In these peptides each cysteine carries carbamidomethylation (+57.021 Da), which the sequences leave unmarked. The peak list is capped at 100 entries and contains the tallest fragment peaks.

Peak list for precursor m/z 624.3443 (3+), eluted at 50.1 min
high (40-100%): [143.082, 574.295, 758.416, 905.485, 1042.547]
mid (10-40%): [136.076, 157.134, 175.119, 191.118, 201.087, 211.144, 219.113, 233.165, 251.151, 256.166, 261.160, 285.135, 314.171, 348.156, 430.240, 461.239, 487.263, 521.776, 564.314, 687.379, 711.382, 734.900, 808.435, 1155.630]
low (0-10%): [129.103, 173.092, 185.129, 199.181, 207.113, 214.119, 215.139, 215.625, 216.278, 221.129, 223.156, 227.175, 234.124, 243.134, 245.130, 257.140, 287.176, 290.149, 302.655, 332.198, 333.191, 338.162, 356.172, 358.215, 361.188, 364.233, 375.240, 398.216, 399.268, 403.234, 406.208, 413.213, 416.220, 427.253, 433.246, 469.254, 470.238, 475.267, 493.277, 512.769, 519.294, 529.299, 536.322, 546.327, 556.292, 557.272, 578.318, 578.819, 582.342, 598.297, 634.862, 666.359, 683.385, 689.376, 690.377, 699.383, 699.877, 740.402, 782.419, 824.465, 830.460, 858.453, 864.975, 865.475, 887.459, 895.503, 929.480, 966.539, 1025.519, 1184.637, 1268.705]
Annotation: y1 +R 175.119 | y3 +GT 333.191 | y4 +P 430.240 | y4++ 215.625 | y5 +G 487.263 | y6 +S 574.295 | y7 +I 687.379 | y8 +A 758.416 | y9 +F 905.485 | y10 +H 1042.547 | y10++ 521.776 | y11 +L 1155.630 | y11++ 578.318 | y12 +L 1268.705 | y12++ 634.862 | y13++ +E 699.383 | y14++ +A 734.900 | y15++ +F 808.435 | y16++ +L 864.975 | b2 +AA 143.082 | b3 +L 256.166 | b4 +F 403.234 | b9 966.539 | b11 +FA 1184.637 | y4-NH3 413.213 | y4-NH3++ 207.113 | y5-H2O 469.254 | y5-NH3 470.238 | y6-NH3 557.272 | y8-H2O 740.402 | y10-NH3 1025.519 | y10-H2O++ 512.769 | y13-H2O++ 690.377 | a4 375.240 | internal AL-CO 157.134 | internal AE-CO 173.092 | internal AL 185.129 | internal FA-CO 191.118 | internal LL-CO 199.181 | internal AE 201.087 | internal EL-CO 215.139 | internal FA 219.113 | internal LH-CO 223.156 | internal LL 227.175 | internal LF-CO 233.165 | internal EL 243.134 | internal LH 251.151 | internal HF-CO 257.140 | internal LF 261.160 | internal HF 285.135 | internal AEL 314.171 | internal ALF 332.198 | internal FAE 348.156 | internal HFA 356.172 | internal LLH 364.233 | internal LHF 398.216 | internal AELL 427.253 | internal LFAE 461.239 | internal ELLH 493.277 | y11++ iso1 578.819 | y16++ iso1 865.475
Likeliest peptide: AALFAELLHFAISGPGTR, probability 99%
PTMs: none
Precursor error: +0.5 ppm
Explained intensity: 83%
Bonds covered: 15 of 17
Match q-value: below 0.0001
Source protein: Annexin (EmuJ_000925300, A0A068YE52)
Position in protein: 292-309
Taxon: Echinococcus multilocularis
Measured neutral mass: 1870.011 Da
Residues whose order the peaks leave open: G16-T17

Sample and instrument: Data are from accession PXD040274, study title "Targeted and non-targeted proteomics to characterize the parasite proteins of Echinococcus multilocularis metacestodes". Source organism: Echinococcus multilocularis. Experimental condition: material: metacestode vesicle tissue; method: nanoLC C18, Q Exactive, data-dependent label-free. Enzyme used for proteolysis: trypsin. The method of fragmentation was HCD.